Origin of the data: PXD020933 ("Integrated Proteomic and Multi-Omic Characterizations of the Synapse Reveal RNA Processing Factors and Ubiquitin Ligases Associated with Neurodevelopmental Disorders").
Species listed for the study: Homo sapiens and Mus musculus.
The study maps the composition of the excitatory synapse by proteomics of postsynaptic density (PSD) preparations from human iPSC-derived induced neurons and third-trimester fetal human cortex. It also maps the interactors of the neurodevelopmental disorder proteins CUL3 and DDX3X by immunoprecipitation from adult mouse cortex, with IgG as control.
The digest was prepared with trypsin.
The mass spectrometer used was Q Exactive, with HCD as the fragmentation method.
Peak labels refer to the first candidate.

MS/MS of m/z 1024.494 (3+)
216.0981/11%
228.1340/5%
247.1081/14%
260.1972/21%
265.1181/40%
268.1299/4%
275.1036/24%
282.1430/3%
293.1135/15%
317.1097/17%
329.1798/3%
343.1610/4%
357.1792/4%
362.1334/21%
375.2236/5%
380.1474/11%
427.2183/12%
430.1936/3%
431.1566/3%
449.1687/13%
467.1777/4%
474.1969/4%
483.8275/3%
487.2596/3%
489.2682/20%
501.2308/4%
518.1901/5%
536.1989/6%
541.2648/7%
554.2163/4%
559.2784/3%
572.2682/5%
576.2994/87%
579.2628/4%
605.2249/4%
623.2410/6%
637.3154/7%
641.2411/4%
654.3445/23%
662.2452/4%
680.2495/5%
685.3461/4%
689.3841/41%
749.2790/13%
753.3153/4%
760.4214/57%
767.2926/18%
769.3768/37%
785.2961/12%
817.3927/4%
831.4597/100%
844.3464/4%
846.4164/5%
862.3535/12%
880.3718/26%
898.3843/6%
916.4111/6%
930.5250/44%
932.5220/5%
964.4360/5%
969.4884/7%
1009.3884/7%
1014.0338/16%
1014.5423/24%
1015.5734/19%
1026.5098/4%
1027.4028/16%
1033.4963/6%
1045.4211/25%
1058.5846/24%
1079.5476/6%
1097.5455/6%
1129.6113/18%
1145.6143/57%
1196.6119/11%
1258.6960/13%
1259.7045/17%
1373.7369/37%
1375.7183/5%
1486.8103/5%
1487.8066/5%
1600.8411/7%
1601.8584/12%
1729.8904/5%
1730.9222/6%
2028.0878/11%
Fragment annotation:
831.4597	y8
576.2994	y5
760.4214	y7
1145.6143	y11
930.5250	y9
689.3841	y6
265.1181	a2
1373.7369	y13
880.3718	b9-H2O
1045.4211	b10
275.1036	b2-H2O
1014.5423	y19 2+ isotope
1058.5846	y10
654.3445	int PSLENL
260.1972	y2
362.1334	b3-H2O
489.2682	y4
767.2926	b8-H2O
317.1097	int SND
1259.7045	y12 isotope
1027.4028	b10-H2O
1014.0338	y19 2+
293.1135	b2
1258.6960	y12
449.1687	b4-H2O
785.2961	b8
427.2183	int PSLE
216.0981	int SQ
380.1474	b3
541.2648	int PSLEN
1600.8411	y15
536.1989	b5-H2O
898.3843	b9
375.2236	y3
1487.8066	y14 isotope
680.2495	b7-H2O
1486.8103	y14
1729.8904	y16
228.1340	int NL
641.2411	b6
343.1610	int NLD
467.1777	b4
357.1792	int LEN
554.2163	b5
559.2784	y5-NH3
430.1936	int ISND
329.1798	int LSQ
Interpretation: (ac)-SYSSSSGSLM(ox)PSLENLDLSQVAAISNDLK, strong, 90%
Modifications: acetylation on the N-terminus and oxidation on M10
Chemical formula: C129H211N33O51S
Monoisotopic mass: 3070.4652 Da
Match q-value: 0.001
Residues the ladder does not order: S1-Y2, G7-S8, P11-L13, L28-K29